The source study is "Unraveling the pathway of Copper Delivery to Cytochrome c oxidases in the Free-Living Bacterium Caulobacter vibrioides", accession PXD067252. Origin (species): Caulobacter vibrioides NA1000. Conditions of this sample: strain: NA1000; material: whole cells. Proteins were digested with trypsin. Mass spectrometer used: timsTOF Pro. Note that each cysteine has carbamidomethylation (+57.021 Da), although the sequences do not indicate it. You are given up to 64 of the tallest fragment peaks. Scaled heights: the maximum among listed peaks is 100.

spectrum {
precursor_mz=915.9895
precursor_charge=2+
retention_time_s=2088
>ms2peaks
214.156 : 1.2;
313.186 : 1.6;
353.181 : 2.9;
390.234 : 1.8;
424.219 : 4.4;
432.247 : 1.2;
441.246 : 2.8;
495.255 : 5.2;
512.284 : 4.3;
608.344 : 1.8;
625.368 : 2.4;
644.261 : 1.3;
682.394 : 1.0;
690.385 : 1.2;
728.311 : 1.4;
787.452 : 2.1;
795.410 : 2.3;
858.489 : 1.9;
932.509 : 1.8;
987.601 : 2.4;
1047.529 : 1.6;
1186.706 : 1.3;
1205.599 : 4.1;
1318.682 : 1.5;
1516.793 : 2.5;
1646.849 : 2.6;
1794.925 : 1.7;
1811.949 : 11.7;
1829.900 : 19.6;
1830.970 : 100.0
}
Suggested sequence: AIEESDTVKAELLEGVK [highly likely]
Mods: none; Chemical formula: C79H135N19O30; Precursor error: +1.2 ppm; Bonds covered: 5 of 16; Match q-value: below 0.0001; Source protein: Cyclohexanone monooxygenase (CCNA_01410, A0A0H3C9A6); Taxon: Caulobacter vibrioides; Stretches of unproven order: A1-I2, E3-D6, T7-K9, E11-L13, E14-K17
Explained peaks:
- y4, 432.247
- b7-H2O, 728.311
- y7, 787.452
- y8, 858.489
- y11, 1186.706
- y15, 1646.849
- prec, 1830.970
Probably co-isolated: QIAGAALGTDGSVDAITAAK [z=2] - b3 313.186, y4 390.234, b5 441.246, b6 512.284, b7 625.368, y10 932.509, y11 1047.529, y13 1205.599, y14 1318.682